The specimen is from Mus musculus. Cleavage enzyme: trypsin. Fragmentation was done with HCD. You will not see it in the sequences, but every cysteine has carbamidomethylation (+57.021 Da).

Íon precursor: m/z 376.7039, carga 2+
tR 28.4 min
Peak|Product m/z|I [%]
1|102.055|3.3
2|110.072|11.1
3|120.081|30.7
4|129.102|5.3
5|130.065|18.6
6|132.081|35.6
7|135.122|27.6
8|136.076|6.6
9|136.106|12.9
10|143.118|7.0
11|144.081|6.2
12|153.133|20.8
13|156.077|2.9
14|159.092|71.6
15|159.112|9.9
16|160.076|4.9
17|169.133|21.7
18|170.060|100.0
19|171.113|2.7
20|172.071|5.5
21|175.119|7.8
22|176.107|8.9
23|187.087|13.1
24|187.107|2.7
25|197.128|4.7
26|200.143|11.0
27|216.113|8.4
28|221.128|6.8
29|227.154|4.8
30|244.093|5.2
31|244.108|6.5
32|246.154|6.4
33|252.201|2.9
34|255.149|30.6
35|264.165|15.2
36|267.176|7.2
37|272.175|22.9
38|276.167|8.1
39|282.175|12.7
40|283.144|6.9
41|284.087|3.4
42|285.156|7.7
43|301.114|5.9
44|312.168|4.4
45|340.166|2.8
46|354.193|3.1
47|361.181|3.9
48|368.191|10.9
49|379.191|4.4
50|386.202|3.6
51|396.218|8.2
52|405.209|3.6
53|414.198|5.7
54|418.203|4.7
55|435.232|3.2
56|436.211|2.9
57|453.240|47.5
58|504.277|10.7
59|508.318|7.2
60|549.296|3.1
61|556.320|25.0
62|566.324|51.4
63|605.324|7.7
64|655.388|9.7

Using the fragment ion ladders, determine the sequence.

The precursor sits at m/z 376.7039 with charge 2+, so the neutral mass is 751.393 Da.

y ladder as read from the C-terminus, with water plus a proton (19.018) as the base:
y1 153.133: +134.115 = K(+6.02)
y ion 267.176: +114.043 = perhaps N, or G + G
y ion 453.240: +186.064 = a gap (could be W, or A + D, or E + G, in either order)
y ion 566.324: +113.084 = L/I
From the end of the y ladder to the whole peptide (MH+): 186.08 = W

Partial sequence: WL[186.064 Da][114.043 Da]K[Label:13C(6)]. L = Leu or Ile.

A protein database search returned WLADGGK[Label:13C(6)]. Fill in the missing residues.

AD accounts for the 186.064 gap (calc. 186.064).
GG accounts for the 114.043 gap (calc. 114.043).
Calculated mass 751.396 Da; observed 751.393 Da.

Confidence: 0.99
Peak labels: y1-H2O 135.122 | y1-NH3 136.106 | y1 153.133 | Imm-W 159.092 | int. ADG 244.093 | y3 267.176 | a2 272.175 | int. ADGG 301.114 | prec-NH3^2 368.191 | y5-H2O 435.232 | y5-NH3 436.211 | y5 453.240 | y6-NH3 549.296 | y6 566.324